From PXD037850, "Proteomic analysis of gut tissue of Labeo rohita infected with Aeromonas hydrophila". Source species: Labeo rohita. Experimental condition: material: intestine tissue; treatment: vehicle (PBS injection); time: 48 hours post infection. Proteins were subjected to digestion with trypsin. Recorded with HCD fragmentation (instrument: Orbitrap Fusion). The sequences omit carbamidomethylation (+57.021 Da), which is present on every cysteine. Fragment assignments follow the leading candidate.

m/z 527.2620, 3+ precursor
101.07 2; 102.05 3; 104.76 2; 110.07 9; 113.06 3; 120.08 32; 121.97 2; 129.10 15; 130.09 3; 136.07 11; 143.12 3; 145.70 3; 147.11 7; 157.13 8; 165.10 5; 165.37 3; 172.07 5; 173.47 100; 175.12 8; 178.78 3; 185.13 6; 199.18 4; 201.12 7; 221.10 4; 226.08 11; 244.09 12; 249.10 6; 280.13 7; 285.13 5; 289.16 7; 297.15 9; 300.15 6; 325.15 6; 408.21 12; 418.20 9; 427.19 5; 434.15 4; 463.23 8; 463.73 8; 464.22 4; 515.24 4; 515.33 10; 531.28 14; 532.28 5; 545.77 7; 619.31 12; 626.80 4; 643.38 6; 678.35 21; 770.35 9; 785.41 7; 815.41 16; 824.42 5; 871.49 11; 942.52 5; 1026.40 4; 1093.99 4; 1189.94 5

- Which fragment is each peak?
  120.08 = imm F; 678.35 = y6; 815.41 = y7; 531.28 = y5; 408.21 = y7²⁺; 244.09 = b2; 619.31 = y10²⁺; 226.08 = b2-H2O; 110.07 = imm H; 418.20 = y4; 463.23 = y8-H2O²⁺; 463.73 = y8-NH3²⁺; 175.12 = y1; 545.77 = y9²⁺; 289.16 = y3; 300.15 = internal IEG; 325.15 = b3-H2O; 102.05 = a1; 101.07 = imm Q

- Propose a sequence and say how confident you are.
  ENVFFQHFIEGGR (0.99)

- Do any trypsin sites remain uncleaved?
  Missed cleavages: none.

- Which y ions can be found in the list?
  y1, y3, y4, y5, y6, y7, y9 and y10.

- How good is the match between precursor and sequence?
  m/z calculated: 527.2599. Resulting error: +3.9 ppm.

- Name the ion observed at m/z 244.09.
  m/z 244.09: b2, the first 2 residues (EN), charge 1+.